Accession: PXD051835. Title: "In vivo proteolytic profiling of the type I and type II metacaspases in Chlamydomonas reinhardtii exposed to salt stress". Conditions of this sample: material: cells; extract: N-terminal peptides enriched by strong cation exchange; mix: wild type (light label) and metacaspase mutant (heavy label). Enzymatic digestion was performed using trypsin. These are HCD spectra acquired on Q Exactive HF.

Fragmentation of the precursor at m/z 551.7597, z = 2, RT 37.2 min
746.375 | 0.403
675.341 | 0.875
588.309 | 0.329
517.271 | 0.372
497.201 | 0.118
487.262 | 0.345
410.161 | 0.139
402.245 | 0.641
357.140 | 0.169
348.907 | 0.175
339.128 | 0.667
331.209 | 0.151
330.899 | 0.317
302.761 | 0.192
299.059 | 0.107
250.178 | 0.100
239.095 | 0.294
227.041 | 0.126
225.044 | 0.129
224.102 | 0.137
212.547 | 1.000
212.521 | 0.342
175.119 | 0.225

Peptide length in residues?
12 residues long.

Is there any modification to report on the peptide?
Yes, it is modified: cyclisation to pyroglutamate on the N-terminus.

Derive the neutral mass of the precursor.
From (m/z − 1.00728) × 2 we get 1101.505 Da.

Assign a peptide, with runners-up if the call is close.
{"[Gln->pyro-Glu]-QSASASADAGVR": "99%"}

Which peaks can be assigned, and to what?
y7	675.341
b4-H2O	339.128
y4	402.245
y8	746.375
y5	517.271
y6	588.309
y1	175.119
b4	357.140
y3	331.209
b6-H2O	497.201